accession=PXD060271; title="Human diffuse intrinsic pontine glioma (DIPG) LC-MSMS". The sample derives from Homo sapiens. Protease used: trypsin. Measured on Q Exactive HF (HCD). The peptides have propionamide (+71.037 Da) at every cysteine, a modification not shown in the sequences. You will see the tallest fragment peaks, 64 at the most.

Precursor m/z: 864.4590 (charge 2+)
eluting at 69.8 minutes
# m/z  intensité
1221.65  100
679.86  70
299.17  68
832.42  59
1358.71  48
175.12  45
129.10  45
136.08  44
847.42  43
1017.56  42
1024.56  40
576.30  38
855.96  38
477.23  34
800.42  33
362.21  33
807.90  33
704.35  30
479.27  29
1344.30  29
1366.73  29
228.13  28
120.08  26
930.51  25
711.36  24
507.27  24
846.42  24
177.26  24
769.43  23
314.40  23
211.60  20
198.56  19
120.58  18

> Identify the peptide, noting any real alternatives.
1. INAAHGFSLIQVDNTK, almost certain, 99%

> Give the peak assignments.
120.08 -> immonium F, 129.10 -> y1-H2O, 228.13 -> b2, 299.17 -> b3, 362.21 -> y3, 477.23 -> y4, 507.27 -> b5, 576.30 -> y5, 679.86 -> y12(2+), 704.35 -> y6, 711.36 -> b7, 800.42 -> y7-NH3, 930.51 -> y8, 1017.56 -> y9, 1024.56 -> b10, 1221.65 -> y11, 1358.71 -> y12

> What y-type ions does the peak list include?
y3, y4, y5, y6, y8, y9, y11 and y12.